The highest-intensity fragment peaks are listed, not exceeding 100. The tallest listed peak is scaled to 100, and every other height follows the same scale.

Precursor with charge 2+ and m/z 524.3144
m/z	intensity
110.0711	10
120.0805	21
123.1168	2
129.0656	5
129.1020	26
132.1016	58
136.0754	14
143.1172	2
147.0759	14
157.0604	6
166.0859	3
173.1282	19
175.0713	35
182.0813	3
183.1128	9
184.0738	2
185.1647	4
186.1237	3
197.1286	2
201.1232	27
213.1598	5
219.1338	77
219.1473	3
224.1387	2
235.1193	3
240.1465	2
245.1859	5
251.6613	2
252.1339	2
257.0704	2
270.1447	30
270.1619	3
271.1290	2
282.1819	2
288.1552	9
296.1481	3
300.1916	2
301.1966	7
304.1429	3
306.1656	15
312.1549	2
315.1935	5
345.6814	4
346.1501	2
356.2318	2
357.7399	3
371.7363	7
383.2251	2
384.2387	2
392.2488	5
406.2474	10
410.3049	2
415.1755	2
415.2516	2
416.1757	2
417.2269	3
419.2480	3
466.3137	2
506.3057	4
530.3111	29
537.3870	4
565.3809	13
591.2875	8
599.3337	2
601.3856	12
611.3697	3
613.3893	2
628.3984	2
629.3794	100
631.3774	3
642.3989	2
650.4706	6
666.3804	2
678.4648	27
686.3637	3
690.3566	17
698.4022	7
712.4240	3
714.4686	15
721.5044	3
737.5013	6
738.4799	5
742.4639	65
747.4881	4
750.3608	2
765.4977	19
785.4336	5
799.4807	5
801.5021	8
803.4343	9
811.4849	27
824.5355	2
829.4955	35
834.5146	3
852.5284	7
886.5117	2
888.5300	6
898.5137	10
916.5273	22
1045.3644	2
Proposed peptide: M[+15.9949]RLLVLSSL
P(correct): 99%
Chemical formula: C46H86N12O13S
Explained intensity: 68%
Bonds covered: 7 of 8
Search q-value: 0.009
From protein: Protein GPR15LG (GPR15LG, Q6UWK7)
Location: 1-9
Protein's organism: Homo sapiens
Interpreted peaks: y1 132.1016; y2 219.1338; y3 306.1656; y4 419.2480; b2 304.1429; b3 417.2269; b4 530.3111; b5 629.3794; b5++ 315.1935; b6 742.4639; b6++ 371.7363; b7 829.4955; b7++ 415.2516; b8 916.5273; y2-H2O 201.1232; y3-H2O 288.1552; y6-H2O 613.3893; b2-CH4SO 240.1465; b4-CH4SO 466.3137; b5-CH4SO 565.3809; b5-H2O 611.3697; b6-CH4SO 678.4648; b7-CH4SO 765.4977; b7-H2O 811.4849; b7-H2O++ 406.2474; b8-CH4SO 852.5284; b8-H2O 898.5137; a5 601.3856; a6 714.4686; a7 801.5021; a8 888.5300; int(SS-CO) 147.0759; int(SS-H2O) 157.0604; int(SS) 175.0713; int(LV-CO) 185.1647; int(LV) 213.1598; int(VLS-H2O) 282.1819; int(VLS) 300.1916

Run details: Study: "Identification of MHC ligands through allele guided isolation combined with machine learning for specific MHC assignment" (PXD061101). This sample is of Homo sapiens origin. Which protease was used? None; the peptides were measured undigested. The instrument in this experiment was Q Exactive; ions were fragmented by HCD.